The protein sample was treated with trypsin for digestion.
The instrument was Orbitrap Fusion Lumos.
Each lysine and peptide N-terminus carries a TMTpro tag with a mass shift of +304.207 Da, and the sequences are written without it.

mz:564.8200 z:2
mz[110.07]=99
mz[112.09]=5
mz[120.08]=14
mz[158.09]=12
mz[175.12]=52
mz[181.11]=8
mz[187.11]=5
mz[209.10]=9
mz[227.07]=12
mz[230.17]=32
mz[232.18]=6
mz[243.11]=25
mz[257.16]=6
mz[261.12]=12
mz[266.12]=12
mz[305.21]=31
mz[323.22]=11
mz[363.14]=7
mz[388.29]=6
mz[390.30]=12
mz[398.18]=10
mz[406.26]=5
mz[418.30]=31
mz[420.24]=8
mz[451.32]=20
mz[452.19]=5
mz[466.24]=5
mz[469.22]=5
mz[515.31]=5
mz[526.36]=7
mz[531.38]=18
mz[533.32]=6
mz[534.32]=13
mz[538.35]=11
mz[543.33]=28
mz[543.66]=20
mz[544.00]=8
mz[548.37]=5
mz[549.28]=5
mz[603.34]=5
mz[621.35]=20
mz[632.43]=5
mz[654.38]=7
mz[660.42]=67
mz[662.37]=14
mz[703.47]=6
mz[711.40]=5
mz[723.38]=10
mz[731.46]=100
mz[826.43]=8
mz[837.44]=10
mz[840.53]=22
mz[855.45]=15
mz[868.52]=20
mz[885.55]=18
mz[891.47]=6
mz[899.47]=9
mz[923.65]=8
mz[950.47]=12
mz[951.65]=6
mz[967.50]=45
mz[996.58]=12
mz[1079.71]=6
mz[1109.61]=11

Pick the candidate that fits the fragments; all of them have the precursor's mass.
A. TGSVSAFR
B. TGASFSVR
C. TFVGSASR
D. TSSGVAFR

It's B: TGASFSVR. b and y ion matches: 3 for A, 6 for B, 3 for C and 3 for D.

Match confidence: 98%
Peaks accounted for:
* 175.12 = y1
* 723.38 = y7
* 406.26 = b1
* 534.32 = b3
* 621.35 = b4
* 855.45 = b6
* 158.09 = y1-NH3
* 257.16 = y2-NH3
* 603.34 = b4-H2O
* 837.44 = b6-H2O
* 112.09 = imm(R-NH3)
* 120.08 = imm(F)
* 305.21 = intact tag